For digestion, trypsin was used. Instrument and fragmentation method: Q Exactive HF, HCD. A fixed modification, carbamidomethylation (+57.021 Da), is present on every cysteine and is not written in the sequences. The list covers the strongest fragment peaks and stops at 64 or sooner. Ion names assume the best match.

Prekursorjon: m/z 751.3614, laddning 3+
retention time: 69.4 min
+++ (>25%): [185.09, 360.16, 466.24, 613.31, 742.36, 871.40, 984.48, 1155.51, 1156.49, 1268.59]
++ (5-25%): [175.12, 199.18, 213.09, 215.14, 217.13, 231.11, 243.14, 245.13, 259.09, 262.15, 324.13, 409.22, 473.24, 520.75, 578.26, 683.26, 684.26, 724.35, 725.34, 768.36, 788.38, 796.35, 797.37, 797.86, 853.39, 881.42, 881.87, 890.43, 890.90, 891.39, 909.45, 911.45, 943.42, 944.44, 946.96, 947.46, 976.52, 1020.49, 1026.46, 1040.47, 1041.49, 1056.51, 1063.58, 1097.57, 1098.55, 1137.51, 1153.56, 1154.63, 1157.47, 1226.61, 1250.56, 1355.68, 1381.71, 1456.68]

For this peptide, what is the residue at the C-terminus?
R (arginine).

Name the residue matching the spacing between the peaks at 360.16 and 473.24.
They sit 113.08 apart, and that matches leucine or isoleucine (L/I) (residue mass 113.08).

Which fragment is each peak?
y_1+ +R at 175.12, y_2+ +S at 262.15, y_3+ +F at 409.22, y_4+ +G at 466.24, y_5+ +F at 613.31, y_6+ +E at 742.36, y_7+ +E at 871.40, y_8+ +L at 984.48, y_9+ +I at 1097.57, y_10+ +E at 1226.61, y_15++ at 890.43, y_16++ +I at 946.96, y_17++ +F at 1020.49, b_2+ +DP at 213.09, b_3+ +F at 360.16, b_4+ +I at 473.24, b_9+ at 1026.46, b_10+ +E at 1155.51, b_10++ at 578.26, b_11+ +I at 1268.59, y_2-NH3+ at 245.13, y_6-H2O+ at 724.35, y_7-H2O+ at 853.39, y_13-H2O++ at 788.38, b_11-H2O+ at 1250.56, a_2+ at 185.09, int EI-CO at 215.14, int EI at 243.14, int EE at 259.09, int GEH at 324.13, y_16++ isotope at 947.46

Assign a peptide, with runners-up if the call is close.
DPFIGEHTEEILEEFGFSR
Posterior probability: 99%

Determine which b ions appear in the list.
b2, b3, b4, b9, b10 and b11.